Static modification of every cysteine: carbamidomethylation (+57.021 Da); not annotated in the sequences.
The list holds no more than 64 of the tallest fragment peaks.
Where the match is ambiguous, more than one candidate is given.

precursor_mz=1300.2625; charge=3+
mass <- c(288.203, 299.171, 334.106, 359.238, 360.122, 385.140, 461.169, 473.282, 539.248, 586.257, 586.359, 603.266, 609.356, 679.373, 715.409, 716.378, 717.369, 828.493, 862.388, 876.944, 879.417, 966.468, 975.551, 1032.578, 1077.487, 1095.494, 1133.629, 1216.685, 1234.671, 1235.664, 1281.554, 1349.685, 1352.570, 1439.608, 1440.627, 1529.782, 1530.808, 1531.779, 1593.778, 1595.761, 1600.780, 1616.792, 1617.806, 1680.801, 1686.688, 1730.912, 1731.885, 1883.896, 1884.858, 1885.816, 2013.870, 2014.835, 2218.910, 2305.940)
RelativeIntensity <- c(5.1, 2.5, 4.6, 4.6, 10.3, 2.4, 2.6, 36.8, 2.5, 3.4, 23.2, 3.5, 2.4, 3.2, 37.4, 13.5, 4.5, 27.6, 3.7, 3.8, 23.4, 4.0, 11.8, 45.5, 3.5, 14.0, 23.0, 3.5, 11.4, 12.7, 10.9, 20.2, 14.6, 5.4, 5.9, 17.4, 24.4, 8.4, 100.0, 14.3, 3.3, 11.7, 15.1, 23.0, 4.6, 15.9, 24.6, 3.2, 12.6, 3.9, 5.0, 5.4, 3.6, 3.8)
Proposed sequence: KSDASNLYSEADASMDSLEGFSPM(ox)DTTGFIEINAIR (99%)
Modifications: oxidation on M24 | Share of listed intensity explained: 75% | Backbone bonds with an ion: 22 of 35 | Protein: Argininosuccinate synthase (SMACR_05724, A0A8S9A3T6) | Species: Sordaria macrospora | Order taken from the database: K1-N6, L7-Y8, A11-D12, M15-L18, G20-F21, P23-M24, I35-R36
Identified fragments: 288.203: y2; 299.171: INA internal; 334.106: SMD internal; 359.238: y3; 360.122: PM(ox)D internal; 461.169: PM(ox)DT internal; 473.282: y4; 539.248: b10-H2O++; 586.257: b6-NH3; 586.359: y5; 603.266: b6; 715.409: y6; 828.493: y7; 862.388: b8-NH3; 879.417: b8; 966.468: b9; 975.551: y8; 1032.578: y9; 1077.487: b10-H2O; 1095.494: b10; 1133.629: y10; 1216.685: y11-H2O; 1234.671: y11; 1235.664: y11 13C; 1281.554: b12; 1349.685: y12; 1352.570: b13; 1439.608: b14; 1529.782: y14-CH4SO; 1593.778: y14; 1680.801: y15; 1885.816: b18; 2014.835: b19; 2218.910: b21; 2305.940: b22

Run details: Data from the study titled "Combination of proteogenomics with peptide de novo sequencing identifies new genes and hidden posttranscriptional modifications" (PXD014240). The sample comes from Sordaria macrospora. Conditions of this sample: strain: R19027 (wild type); genotype: wild type; genome: PRJNA391581; material: mycelium; time: 7 days; medium: BMM liquid medium; method: trypsin digestion, pH 8. Peptides were produced with trypsin as the protease.